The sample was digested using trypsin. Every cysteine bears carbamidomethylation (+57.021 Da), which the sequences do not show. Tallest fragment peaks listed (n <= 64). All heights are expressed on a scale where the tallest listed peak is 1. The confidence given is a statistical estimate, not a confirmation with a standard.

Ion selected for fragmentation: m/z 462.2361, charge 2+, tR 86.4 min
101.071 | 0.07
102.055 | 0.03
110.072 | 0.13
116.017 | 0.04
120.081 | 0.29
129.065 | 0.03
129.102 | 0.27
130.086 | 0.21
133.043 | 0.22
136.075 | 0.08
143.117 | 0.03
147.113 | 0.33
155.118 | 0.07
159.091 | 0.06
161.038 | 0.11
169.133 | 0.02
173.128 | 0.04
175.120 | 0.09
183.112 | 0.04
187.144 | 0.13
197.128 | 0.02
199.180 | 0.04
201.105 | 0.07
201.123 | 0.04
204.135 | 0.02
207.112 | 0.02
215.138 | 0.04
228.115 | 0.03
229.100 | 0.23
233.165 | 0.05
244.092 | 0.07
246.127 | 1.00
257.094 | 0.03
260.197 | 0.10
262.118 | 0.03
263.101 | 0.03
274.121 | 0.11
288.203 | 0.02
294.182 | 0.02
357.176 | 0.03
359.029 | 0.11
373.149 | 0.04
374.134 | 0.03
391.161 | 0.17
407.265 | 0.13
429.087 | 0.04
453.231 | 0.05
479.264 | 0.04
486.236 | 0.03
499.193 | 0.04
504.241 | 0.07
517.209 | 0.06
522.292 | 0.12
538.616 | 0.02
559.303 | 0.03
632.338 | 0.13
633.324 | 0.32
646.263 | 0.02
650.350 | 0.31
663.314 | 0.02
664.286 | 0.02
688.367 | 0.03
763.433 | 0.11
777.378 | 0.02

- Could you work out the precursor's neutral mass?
  M = (m/z − 1.00728) × 2 = 922.458 Da.

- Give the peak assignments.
  147.113 → y1
260.197 → y2
407.265 → y3
522.292 → y4
650.350 → y5
763.433 → y6
274.121 → b2
517.209 → b4
129.102 → y1-H2O
130.086 → y1-NH3
632.338 → y5-H2O
633.324 → y5-NH3
499.193 → b4-H2O
646.263 → b5-H2O
133.043 → a1
246.127 → a2
453.231 → precursor-H2O++
244.092 → int(QD)
263.101 → int(DF)
357.176 → int(IQD)
391.161 → int(QDF)
504.241 → int(IQDF)
101.071 → Q immonium
120.081 → F immonium

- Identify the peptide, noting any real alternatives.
  CIQDFLK
Probability: 99%

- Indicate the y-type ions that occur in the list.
  y1, y2, y3, y4, y5 and y6.

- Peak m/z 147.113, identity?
  The signal at m/z 147.113 corresponds to y1, namely the last residue (K), charge 1+.

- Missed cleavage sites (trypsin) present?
  Zero.

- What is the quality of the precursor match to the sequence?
  Error -0.6 ppm vs. calculated m/z 462.2364.